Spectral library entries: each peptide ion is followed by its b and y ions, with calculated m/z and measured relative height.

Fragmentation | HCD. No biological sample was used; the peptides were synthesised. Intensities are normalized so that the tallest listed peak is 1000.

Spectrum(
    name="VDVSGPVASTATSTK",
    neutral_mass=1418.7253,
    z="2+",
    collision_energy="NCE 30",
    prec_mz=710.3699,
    mass_to_charge=[1106.569,962.515,1019.537,766.394,215.103,695.357,481.761,314.171,608.325,865.463,436.240,507.277,1205.637,510.272,335.193,401.203,458.225,1320.664,147.113,248.160,603.322,553.788,555.277,654.346],
    RelativeIntensity=[1000,880,850,690,580,490,350,220,180,150,140,120,120,100,90,90,70,70,40,40,40,30,30,30],
    annotation=["y12","y10","y11","y8","b2","y7","y10++","b3","y6","y9","y4","y5","y13","y11++","y3","b4","b5","y14","y1","y2","y13++","y12++","b6","b7"]
)

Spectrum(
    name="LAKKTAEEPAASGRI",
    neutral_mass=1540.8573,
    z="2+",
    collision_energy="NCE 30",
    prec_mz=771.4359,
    mass_to_charge=[1101.553,679.375,671.383,714.894,1000.506,1229.648,615.328,929.469,800.426,441.318,871.488,542.366,313.223,742.446,613.403,705.889,432.257,503.294,185.128,1110.615],
    RelativeIntensity=[1000,650,610,450,450,380,330,320,290,270,230,210,120,120,100,100,70,40,30,30],
    annotation=["y11","y13++","y7","y14++","y10","y12","y12++","y9","y8","b4","b8","b5","b3","b7","b6","b14++","y4","y5","b2","b11"]
)

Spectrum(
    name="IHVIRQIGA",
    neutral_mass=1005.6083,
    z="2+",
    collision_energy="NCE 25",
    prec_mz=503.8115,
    mass_to_charge=[756.473,447.269,251.150,430.777,657.404,350.219,459.288,374.235,544.320,147.076,463.303,747.462],
    RelativeIntensity=[1000,790,670,410,320,230,110,100,80,30,30,30],
    annotation=["y7","y8++","b2","b7++","y6","b3","b8++","b6++","y5","y2","b4","b6"]
)

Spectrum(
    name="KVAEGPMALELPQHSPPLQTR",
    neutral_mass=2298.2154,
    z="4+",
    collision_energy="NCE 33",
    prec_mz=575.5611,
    mass_to_charge=[711.415,580.812,485.272,798.447,784.402,713.365,637.354,935.506,468.257,758.418,701.875,614.362,1160.617,793.936,936.493,1026.529,291.666,356.211,897.486,175.119,582.325,404.225,1063.564,428.250,532.286,276.167,517.309,392.705,859.456,724.381,299.208,387.544,449.247,513.768,228.171,425.239,691.358,891.964],
    RelativeIntensity=[1000,950,610,610,550,390,380,360,280,240,200,190,190,180,160,140,120,110,110,90,90,80,70,60,60,50,50,40,40,30,20,20,20,20,10,10,10,10],
    annotation=["y6","y10++","b5","y7","b8","b7","y11++","y8","y8++","y13++","y12++","y5","y10","y14++","y17++","b10","b6++","y6++","b9","y1","b6","y3","y9","b4","y9++","y2","y4","b8++","y15++","y20+++","b3","y10+++","b9++","b10++","b2","y11+++","y19+++","b17++"]
)

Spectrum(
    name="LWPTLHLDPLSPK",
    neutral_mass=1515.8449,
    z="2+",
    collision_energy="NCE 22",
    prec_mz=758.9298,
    mass_to_charge=[609.348,1217.689,541.334,300.171,976.525,906.504,244.166,702.388,611.355,656.361,769.445,1273.694,147.113,331.198,748.414,861.498,1019.588,510.298,1120.636],
    RelativeIntensity=[1000,150,130,120,80,70,50,50,30,30,30,30,20,20,20,20,20,10,10],
    annotation=["y11++","y11","y5","b2","b8","y8","y2","y12++","b5","y6","y7","b11","y1","y3","b6","b7","y9","y9++","y10"]
)

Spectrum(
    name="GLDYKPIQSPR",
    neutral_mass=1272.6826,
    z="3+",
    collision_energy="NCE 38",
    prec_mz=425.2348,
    mass_to_charge=[697.399,487.262,359.204,600.346,171.113,175.119,272.172,349.203,413.251,825.494,286.140],
    RelativeIntensity=[1000,140,90,90,80,70,70,40,40,40,20],
    annotation=["y6","y4","y3","y5","b2","y1","y2","y6++","y7++","y7","b3"]
)

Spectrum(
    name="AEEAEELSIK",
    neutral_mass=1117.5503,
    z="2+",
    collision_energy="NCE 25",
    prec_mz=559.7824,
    mass_to_charge=[918.478,201.087,789.435,718.398,330.130,347.229,589.356,460.313,147.113,401.167,459.743,260.197,524.264,395.221,530.209,659.252,772.336,1047.520],
    RelativeIntensity=[1000,770,470,280,190,160,150,100,60,60,40,30,30,20,20,20,20,20],
    annotation=["y8","b2","y7","y6","b3","y3","y5","y4","y1","b4","y8++","y2","y9++","y7++","b5","b6","b7","y9"]
)

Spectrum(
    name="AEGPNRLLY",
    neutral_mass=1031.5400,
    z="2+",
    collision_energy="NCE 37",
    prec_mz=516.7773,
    mass_to_charge=[832.468,182.081,201.087,625.305,775.446,738.389,678.393,851.473,295.165,388.227,564.350,961.510,258.108,369.698],
    RelativeIntensity=[1000,460,310,240,210,180,120,80,70,60,60,60,40,30],
    annotation=["y7","y1","b2","b6","y6","b7","y5","b8","y2","y6++","y4","y8","b3","b7++"]
)

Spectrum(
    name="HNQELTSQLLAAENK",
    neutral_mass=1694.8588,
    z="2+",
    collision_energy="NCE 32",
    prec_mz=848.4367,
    mass_to_charge=[252.109,261.156,532.273,461.235,1051.517,938.433,526.262,509.210,1074.579,622.294,1164.601,645.357,1235.638,1444.764,1187.663,390.198,973.531,1316.706,1558.807,758.441,1306.675,380.168,723.342,582.804,1435.718,147.113,618.323,469.720,886.499,810.374,1549.760,405.691,653.841],
    RelativeIntensity=[1000,700,670,610,580,510,440,380,370,350,340,330,290,270,260,250,250,250,230,210,210,200,170,160,150,140,130,120,110,80,30,20,20],
    annotation=["b2","y2","y5","y4","b9","b8","b9++","b4","y10","b5","b10","y6","b11","y13","y11","y3","y9","y12","y14","y7","b12","b3","b6","b10++","b13","y1","b11++","b8++","y8","b7","b14","b7++","b12++"]
)

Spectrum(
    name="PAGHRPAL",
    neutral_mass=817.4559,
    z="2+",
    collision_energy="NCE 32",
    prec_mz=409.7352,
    mass_to_charge=[721.410,650.373,169.097,325.690,361.209,593.352,297.180,456.293,519.279,300.192,344.188,226.119,132.102],
    RelativeIntensity=[1000,710,170,170,140,130,100,100,70,60,50,40,20],
    annotation=["y7","y6","b2","y6++","y7++","y5","y5++","y4","b5","y3","b7++","b3","y1"]
)

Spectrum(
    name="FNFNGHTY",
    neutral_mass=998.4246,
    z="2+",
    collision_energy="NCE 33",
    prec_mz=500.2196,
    mass_to_charge=[262.119,738.321,182.081,852.363,591.252,477.209,420.188,283.129,239.108,409.187,717.310],
    RelativeIntensity=[1000,747,540,460,437,379,345,172,126,57,46],
    annotation=["b2","y6","y1","y7","y5","y4","y3","y2","y4++","b3","b6"]
)

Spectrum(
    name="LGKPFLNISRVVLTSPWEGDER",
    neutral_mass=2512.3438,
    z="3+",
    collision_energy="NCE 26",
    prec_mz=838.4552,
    mass_to_charge=[1108.079,888.385,304.162,299.208,662.909,815.913,1105.602,175.119,444.696,719.451,769.974,813.490,929.476,975.417,986.018,1059.553,1076.464,1189.548,613.374,872.455],
    RelativeIntensity=[1000,109,91,73,55,55,55,36,36,36,36,36,36,36,36,36,36,36,18,18],
    annotation=["y19++","y7","y2","b3","b12++","y14++","b20++","y1","y7++","b13++","b14++","b15++","y16++","y8","y17++","y18++","y9","y10","b11++","y15++"]
)

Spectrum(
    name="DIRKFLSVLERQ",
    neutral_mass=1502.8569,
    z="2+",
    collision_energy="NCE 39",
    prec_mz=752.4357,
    mass_to_charge=[694.922,991.557,303.178,731.405,844.489,1119.652,147.076,679.401,385.219,638.380,229.118,1201.694,545.304,644.373,959.567,513.314,560.330,773.467,860.499,1072.651,432.220,660.383,480.287],
    RelativeIntensity=[1000,210,140,140,140,130,110,100,90,60,50,50,40,40,40,30,30,30,30,30,20,20,10],
    annotation=["y11++","y8","y2","y6","y7","y9","y1","b11++","b3","y10++","b2","b10","y4","y5","b8","b4","y9++","b6","b7","b9","y3","b5","b8++"]
)

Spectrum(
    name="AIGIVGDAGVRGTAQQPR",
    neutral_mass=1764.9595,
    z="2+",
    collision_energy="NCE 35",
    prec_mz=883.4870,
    mass_to_charge=[570.815,242.150,272.172,757.395,355.234,185.128,175.119,535.297,599.326,628.329,791.426,1494.802,400.230,528.289,656.839,700.374,706.374,1009.579,1366.744,454.302],
    RelativeIntensity=[1000,270,110,100,90,70,60,30,30,30,30,30,20,20,20,20,20,20,20,10],
    annotation=["y11++","b3","y2","y7","b4","b2","y1","y10++","y5","y12++","y16++","b16","y3","y4","y13++","y6","y14++","b11","b15","b5"]
)